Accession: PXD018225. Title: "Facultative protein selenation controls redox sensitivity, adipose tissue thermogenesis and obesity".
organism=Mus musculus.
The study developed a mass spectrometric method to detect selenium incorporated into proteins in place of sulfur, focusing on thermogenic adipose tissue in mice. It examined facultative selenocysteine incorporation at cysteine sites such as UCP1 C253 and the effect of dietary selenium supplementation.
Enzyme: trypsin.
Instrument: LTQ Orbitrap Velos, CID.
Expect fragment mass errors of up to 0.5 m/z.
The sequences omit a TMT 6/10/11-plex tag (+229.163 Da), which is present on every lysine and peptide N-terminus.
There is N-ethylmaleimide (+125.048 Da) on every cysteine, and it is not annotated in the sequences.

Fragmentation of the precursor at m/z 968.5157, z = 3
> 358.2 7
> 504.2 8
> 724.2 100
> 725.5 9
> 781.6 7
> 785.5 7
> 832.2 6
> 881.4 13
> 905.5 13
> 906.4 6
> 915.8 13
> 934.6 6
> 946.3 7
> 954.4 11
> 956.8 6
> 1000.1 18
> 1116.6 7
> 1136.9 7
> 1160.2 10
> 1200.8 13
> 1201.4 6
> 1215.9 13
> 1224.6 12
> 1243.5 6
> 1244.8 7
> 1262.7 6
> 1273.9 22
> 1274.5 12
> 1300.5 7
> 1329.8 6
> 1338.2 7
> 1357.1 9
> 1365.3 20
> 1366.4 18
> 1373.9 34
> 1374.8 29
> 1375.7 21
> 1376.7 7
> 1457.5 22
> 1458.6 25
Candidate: QVQSLTCEVDALKGTNESLER
Match probability: 99%
Modifications: only the fixed ones
Molecular formula: C117[13C]8H209N31[15N]2O43S
Calculated monoisotopic mass: 2902.5112 Da
Cleavages seen: 13 of 20
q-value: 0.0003
Taxon: Mus musculus
Labelled peaks: 358.2 [b1], 504.2 [y4], 724.2 [y11^2+], 781.6 [y12^2+], 785.5 [b5], 905.5 [y8], 906.4 [y8 iso1], 1000.1 [b13^2+], 1116.6 [y17^2+], 1160.2 [y18^2+], 1200.8 [b17^2+], 1224.6 [y19^2+], 1243.5 [b8], 1262.7 [y9], 1273.9 [y20^2+], 1300.5 [b19^2+], 1365.3 [b20^2+], 1457.5 [b10], 1458.6 [b10 iso1]